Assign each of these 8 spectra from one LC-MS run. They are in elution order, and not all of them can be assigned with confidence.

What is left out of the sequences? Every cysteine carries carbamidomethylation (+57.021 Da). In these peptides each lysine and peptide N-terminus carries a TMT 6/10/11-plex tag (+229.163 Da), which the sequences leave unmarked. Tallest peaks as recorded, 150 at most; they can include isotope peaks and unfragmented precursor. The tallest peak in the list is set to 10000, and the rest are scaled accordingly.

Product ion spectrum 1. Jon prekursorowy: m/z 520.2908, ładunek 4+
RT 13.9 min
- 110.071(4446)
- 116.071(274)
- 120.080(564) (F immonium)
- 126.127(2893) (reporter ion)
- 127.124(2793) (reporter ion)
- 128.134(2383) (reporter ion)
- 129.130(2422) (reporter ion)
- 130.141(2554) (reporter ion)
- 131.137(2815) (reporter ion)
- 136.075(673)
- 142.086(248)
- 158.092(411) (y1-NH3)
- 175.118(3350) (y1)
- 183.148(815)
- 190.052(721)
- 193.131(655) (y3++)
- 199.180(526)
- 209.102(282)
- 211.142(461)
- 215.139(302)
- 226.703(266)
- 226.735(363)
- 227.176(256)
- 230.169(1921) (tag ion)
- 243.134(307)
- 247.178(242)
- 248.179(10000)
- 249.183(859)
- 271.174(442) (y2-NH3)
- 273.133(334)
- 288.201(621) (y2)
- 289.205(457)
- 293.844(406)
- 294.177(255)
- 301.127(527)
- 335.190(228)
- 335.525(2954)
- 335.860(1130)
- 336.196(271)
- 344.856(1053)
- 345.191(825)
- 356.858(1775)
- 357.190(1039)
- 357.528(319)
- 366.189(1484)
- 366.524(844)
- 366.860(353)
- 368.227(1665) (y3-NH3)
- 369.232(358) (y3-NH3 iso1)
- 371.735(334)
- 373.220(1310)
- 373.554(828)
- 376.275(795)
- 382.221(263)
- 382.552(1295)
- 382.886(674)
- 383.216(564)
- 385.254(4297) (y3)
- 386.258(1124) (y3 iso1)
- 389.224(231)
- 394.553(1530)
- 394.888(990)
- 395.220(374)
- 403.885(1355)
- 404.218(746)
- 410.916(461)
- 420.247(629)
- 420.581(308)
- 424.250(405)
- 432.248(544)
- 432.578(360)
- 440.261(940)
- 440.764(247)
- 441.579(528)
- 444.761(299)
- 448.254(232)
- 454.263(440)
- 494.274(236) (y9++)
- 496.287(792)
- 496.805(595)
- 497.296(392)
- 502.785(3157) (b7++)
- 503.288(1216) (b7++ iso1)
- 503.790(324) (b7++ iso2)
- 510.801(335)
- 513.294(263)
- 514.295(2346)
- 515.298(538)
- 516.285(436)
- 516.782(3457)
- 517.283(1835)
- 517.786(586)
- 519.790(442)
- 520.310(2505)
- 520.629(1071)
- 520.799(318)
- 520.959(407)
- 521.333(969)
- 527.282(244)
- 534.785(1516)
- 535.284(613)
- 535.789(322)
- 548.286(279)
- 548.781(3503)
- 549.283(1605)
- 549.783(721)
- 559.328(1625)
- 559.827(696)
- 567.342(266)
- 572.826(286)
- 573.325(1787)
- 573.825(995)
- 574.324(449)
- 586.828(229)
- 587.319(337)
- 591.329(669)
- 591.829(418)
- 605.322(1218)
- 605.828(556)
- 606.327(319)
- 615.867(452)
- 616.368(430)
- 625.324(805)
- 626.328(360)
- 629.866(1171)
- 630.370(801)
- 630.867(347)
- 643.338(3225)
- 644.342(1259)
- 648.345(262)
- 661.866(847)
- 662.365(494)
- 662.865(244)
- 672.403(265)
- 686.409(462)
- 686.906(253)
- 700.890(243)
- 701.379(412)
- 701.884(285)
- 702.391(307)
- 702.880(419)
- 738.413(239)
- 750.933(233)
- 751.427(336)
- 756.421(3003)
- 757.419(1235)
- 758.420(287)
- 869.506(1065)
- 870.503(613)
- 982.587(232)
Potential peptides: {"ALFRSEASSLISDSPIR": "85%"}

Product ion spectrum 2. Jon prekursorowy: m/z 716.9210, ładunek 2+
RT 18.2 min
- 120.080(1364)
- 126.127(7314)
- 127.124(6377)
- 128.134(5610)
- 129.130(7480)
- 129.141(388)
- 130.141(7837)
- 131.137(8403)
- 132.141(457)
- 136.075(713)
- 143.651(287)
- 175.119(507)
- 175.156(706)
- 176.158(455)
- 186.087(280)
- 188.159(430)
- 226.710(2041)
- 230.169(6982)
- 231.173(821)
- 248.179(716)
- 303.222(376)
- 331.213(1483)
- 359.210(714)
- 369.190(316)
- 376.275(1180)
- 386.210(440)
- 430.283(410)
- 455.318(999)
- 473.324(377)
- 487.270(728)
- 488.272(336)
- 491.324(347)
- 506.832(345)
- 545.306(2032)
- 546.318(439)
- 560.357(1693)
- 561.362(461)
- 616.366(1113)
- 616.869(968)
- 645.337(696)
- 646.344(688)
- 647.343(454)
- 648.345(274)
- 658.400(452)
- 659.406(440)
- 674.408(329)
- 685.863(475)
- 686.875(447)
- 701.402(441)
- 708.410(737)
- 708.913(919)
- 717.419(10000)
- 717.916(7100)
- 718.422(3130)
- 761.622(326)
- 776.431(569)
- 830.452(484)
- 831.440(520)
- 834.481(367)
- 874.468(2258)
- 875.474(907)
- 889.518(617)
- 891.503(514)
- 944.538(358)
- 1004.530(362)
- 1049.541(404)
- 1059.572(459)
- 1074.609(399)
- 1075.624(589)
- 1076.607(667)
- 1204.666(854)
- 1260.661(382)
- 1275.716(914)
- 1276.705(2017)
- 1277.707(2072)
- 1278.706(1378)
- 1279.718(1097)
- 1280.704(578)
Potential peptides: no reliable match

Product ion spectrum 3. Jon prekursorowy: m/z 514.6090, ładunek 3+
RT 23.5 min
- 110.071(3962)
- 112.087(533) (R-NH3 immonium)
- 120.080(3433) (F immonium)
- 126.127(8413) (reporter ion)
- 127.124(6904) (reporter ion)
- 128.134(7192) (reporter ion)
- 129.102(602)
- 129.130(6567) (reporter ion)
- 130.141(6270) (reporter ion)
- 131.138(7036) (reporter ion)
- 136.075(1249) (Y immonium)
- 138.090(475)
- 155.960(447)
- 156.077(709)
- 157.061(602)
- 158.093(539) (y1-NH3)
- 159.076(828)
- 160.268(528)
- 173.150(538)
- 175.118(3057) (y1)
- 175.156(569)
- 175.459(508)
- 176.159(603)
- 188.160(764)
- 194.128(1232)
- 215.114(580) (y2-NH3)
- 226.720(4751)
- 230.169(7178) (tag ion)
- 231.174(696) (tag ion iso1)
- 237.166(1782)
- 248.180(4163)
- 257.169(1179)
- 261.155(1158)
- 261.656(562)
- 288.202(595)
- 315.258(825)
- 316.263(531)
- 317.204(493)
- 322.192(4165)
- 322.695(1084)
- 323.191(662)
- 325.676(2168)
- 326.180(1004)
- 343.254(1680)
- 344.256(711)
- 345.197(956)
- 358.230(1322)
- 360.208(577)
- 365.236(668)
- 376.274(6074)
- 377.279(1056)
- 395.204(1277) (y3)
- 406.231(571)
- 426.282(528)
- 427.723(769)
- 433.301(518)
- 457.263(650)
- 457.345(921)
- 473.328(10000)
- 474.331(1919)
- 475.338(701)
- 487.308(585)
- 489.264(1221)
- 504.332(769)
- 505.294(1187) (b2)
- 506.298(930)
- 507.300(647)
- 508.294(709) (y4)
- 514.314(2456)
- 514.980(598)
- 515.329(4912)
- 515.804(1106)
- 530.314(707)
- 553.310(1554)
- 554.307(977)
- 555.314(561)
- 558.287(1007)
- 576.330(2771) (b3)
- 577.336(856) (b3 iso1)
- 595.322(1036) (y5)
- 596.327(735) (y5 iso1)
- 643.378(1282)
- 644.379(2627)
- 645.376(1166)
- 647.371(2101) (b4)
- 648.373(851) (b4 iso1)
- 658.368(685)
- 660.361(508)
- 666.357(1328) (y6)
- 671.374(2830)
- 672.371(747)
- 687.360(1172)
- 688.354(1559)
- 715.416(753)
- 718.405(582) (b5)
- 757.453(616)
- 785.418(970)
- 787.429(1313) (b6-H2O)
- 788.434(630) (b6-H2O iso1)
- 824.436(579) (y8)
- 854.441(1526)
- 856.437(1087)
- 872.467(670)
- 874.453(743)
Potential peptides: {"FQAAASAASIYGR": "90%"}

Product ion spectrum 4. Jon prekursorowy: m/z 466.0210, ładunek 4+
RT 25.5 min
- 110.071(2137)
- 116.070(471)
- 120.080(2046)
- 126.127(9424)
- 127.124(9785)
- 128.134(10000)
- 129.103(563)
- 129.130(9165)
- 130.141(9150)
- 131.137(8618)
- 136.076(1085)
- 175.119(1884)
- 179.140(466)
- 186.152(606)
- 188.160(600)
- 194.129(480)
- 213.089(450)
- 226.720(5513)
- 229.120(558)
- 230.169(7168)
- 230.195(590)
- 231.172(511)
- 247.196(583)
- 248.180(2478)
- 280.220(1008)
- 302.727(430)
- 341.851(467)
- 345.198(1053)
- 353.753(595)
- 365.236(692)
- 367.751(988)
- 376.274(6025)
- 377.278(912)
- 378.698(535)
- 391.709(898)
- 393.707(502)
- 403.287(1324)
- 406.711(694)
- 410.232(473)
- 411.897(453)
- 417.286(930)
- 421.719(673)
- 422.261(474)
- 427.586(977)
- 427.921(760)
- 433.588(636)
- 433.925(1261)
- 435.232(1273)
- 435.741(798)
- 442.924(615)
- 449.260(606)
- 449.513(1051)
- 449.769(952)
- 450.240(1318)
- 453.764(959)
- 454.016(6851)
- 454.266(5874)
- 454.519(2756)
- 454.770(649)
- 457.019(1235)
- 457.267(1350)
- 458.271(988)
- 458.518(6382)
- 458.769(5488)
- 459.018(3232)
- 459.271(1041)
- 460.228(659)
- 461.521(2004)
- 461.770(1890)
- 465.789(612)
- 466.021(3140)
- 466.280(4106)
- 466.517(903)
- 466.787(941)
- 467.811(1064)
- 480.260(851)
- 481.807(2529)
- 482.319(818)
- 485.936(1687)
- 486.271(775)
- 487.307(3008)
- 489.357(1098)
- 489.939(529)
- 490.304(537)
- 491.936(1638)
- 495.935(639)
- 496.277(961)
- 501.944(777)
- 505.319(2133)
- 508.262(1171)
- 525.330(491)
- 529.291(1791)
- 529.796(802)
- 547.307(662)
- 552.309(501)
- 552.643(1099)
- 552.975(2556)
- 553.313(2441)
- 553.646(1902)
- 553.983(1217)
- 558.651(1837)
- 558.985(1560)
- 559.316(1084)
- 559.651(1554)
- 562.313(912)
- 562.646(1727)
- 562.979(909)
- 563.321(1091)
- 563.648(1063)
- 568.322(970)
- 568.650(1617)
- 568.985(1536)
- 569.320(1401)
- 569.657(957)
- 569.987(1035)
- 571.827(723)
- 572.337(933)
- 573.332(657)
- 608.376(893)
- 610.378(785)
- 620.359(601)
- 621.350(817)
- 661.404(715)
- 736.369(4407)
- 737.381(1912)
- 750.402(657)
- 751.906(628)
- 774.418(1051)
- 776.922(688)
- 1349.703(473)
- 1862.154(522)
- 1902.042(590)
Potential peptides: no reliable match

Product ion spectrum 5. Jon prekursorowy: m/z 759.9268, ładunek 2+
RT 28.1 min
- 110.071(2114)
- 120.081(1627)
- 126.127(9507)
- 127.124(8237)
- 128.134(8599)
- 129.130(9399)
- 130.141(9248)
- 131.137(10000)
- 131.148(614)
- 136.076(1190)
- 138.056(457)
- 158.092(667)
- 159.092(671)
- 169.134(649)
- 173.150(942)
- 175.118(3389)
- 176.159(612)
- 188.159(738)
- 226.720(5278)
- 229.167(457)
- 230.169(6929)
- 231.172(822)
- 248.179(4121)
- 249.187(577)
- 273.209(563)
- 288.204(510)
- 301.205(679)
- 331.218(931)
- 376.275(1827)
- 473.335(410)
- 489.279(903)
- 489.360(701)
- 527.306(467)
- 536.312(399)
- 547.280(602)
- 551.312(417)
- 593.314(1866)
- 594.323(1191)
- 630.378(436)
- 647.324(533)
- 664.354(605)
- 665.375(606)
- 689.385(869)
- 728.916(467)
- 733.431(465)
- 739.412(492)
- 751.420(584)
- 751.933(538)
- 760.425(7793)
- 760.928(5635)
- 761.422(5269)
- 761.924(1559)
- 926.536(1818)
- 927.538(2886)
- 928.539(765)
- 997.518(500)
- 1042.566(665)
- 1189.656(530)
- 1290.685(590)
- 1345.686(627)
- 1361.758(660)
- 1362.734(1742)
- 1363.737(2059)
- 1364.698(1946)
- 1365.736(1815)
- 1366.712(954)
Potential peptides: not identified

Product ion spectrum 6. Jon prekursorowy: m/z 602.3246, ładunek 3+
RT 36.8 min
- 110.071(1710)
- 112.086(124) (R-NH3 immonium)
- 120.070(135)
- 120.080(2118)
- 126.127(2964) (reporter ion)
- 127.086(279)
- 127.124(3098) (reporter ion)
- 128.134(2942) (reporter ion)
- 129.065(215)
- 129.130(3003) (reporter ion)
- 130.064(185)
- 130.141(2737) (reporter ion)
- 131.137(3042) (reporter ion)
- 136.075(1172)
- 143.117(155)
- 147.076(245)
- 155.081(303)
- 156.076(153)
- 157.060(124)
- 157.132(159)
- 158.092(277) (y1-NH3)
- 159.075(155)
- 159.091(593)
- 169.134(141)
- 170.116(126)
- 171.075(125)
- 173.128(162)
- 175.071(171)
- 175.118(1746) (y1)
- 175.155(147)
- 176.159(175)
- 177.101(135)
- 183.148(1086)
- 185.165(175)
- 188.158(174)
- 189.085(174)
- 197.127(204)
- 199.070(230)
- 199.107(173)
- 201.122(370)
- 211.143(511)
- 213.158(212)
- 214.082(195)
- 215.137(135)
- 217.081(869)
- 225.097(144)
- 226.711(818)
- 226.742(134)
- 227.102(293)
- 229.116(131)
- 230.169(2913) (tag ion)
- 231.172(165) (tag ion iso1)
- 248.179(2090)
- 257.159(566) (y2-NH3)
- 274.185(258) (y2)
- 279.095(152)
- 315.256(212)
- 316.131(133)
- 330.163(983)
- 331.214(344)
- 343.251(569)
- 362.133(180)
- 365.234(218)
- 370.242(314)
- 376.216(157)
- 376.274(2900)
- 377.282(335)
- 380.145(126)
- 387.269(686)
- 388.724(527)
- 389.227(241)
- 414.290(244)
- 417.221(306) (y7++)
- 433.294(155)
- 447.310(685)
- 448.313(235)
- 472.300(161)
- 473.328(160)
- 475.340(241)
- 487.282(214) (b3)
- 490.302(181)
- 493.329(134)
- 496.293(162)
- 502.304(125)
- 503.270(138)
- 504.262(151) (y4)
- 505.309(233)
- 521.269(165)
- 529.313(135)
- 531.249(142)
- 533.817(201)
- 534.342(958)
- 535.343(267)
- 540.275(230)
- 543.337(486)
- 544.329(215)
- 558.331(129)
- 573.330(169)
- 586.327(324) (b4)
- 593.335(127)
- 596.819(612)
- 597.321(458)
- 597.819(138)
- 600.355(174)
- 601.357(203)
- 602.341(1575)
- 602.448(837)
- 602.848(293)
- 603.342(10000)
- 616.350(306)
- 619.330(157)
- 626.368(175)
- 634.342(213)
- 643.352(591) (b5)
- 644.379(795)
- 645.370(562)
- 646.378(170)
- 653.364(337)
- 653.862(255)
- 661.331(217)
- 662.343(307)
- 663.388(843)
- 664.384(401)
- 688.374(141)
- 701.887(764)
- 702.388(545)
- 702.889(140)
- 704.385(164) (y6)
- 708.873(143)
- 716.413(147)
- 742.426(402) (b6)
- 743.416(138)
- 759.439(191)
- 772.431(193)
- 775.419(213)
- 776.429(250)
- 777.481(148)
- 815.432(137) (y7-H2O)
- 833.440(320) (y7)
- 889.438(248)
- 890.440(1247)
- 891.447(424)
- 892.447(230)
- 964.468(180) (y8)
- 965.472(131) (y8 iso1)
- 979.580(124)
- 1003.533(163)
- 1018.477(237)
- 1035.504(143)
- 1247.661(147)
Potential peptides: {"GEAVGVVMETVTEVR": "90%"}

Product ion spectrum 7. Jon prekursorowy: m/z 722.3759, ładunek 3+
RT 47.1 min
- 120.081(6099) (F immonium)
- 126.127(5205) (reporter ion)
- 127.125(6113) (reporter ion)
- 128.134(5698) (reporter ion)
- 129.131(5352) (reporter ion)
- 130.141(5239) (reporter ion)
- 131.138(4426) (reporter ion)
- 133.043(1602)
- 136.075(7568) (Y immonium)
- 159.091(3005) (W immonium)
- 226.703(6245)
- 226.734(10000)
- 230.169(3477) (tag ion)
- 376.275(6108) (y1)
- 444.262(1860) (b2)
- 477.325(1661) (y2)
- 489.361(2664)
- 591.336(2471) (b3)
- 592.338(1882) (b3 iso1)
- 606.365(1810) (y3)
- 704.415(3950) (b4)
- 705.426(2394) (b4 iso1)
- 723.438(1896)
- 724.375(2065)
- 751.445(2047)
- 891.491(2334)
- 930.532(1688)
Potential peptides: {"VDFIWYYEDVETK": "95%"}

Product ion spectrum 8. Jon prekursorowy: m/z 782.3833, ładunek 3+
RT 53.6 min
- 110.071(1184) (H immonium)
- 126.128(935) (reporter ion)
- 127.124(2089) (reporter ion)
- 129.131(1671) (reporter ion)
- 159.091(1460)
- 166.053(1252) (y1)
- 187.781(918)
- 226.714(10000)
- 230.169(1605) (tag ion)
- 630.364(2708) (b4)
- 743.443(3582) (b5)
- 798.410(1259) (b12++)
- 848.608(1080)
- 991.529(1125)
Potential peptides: {"TEGLIPLQMMHDIIDNEM(ox)": "55%"}

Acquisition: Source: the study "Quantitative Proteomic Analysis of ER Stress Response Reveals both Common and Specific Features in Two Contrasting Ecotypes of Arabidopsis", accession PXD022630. The sample is from Arabidopsis thaliana. Experimental condition: material: whole seedlings. Cleaved with trypsin. The peptide ions were fragmented by HCD; the mass spectrometer was Q Exactive.